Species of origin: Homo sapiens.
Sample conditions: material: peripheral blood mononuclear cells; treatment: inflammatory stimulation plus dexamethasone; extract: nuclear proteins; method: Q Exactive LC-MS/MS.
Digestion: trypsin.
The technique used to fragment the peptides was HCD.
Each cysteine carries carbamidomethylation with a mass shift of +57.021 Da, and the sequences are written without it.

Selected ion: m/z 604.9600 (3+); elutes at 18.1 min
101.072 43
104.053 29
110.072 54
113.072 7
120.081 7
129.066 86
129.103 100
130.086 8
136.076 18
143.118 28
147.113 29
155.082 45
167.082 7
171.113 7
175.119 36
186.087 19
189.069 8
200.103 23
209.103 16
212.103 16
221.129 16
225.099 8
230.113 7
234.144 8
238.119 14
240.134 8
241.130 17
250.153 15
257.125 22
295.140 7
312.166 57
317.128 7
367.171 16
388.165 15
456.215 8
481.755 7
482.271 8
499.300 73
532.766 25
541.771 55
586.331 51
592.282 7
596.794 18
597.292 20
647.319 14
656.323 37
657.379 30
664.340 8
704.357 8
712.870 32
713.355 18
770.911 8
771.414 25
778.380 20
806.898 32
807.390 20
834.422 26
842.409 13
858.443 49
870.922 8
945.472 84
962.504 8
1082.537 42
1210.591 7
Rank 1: AGAGMITQHSSNASPINR picked at isotope +1 (highly likely, 90%)
Mods: none
Molecular formula: C73H122N26O26S
Bonds covered: 14 of 17
Protein: SAFB-like transcription modulator (SLTM, Q9NWH9)
Protein positions: 989-1006
Organism: Homo sapiens
Residues whose order the peaks leave open: N12-A13, P15-N17
Peaks accounted for: 101.072 is a2 | 104.053 is M immonium | 110.072 is H immonium | 129.066 is b2 | 175.119 is y1 | 186.087 is internal-NA | 189.069 is internal-GM | 200.103 is b3 | 212.103 is internal-TQ-H2O | 225.099 is internal-HS | 230.113 is internal-TQ | 250.153 is y4^2+ | 257.125 is b4 | 317.128 is internal-GAGM | 367.171 is internal-TQH | 388.165 is b5 | 482.271 is y4-NH3 | 499.300 is y4 | 532.766 is y10-H2O^2+ | 541.771 is y10^2+ | 586.331 is y5 | 596.794 is y11-H2O^2+ | 597.292 is y11-NH3^2+ | 647.319 is y12-H2O^2+ | 656.323 is y12^2+ | 704.357 is y13-NH3^2+ | 712.870 is y13^2+ | 771.414 is y7 | 778.380 is y14^2+ | 806.898 is y15^2+ | 842.409 is y16^2+ | 858.443 is y8 | 870.922 is y17^2+ | 945.472 is y9 | 1082.537 is y10 | 1210.591 is y11